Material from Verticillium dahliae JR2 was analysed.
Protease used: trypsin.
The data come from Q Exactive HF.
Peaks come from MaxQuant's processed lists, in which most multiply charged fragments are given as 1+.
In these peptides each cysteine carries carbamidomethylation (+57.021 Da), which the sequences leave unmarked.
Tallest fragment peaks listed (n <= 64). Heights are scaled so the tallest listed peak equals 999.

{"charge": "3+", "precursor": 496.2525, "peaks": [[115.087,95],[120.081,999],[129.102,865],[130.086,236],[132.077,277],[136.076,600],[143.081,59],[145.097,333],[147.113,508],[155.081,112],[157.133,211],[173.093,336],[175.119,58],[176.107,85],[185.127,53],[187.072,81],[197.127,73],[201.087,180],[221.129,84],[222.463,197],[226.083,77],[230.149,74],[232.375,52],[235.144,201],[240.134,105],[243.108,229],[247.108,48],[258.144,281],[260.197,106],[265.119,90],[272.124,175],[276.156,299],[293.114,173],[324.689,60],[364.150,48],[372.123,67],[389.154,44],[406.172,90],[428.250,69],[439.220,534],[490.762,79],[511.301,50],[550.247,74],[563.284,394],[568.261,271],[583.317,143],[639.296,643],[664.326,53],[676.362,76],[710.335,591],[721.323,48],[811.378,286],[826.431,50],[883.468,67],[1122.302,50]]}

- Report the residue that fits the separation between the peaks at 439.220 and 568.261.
  The two peaks differ by 129.041; this matches glutamate (E), residue mass 129.043.

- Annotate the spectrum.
  immonium F 120.081
y1-18 129.102
y5 639.296
immonium Y 136.076
y6 710.335
y3 439.220
y1 147.113
b5 563.284
int TA 173.093
int TA-28 145.097
y2 276.156
y7 811.378
y2-18 258.144
y4 568.261
y1-17 130.086
int AE 201.087
int AAE 272.124
int EY 293.114
int TA-18 155.081
int AA-28 115.087
int EY-28 265.119
a2 221.129
int GE 187.072
b6 676.362
int TK 230.149
y4-18 550.247
int KGEI 428.250
int AA 143.081
int AEY 364.150

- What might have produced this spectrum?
  FTKGEITAAEYEK (very strong, 99%)

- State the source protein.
  5-methyltetrahydropteroyltriglutamate--homocysteine S-methyltransferase (BJF96_g7492, A0A2J8FR33), residues 455 to 467.